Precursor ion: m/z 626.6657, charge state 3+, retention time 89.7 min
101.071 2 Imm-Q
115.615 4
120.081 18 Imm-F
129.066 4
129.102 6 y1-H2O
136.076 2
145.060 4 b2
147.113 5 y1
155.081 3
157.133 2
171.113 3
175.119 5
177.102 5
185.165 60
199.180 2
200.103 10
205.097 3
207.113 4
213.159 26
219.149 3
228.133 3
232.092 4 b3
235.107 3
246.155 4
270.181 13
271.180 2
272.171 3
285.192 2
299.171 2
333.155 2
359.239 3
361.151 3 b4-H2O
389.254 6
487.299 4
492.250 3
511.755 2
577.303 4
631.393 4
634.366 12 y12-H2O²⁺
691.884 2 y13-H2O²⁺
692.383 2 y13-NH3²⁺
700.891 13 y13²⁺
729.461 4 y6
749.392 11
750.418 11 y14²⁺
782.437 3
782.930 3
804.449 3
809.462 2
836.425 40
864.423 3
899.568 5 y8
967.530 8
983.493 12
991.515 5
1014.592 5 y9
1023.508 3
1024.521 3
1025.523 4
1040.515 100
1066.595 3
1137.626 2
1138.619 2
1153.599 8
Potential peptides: {"SGSFVN[Deamidated]GTLDGIVNQLKK": 0.85, "other": 0.15}
Mods: deamidation on N6 | Chemical formula: C82H136N22O28 | Calculated monoisotopic mass: 1876.9894 Da | Error: -7.5 ppm | Measured neutral mass: 1876.975 Da | Stretches of unproven order: S1-G2, N6-L9, G11-I12, V13-K17

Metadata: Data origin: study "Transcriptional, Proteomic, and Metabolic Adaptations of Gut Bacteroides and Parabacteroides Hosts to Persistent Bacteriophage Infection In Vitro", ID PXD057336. Proteolysis was carried out with trypsin. The measurements used Orbitrap Exploris 480 as the mass spectrometer and HCD for fragmentation.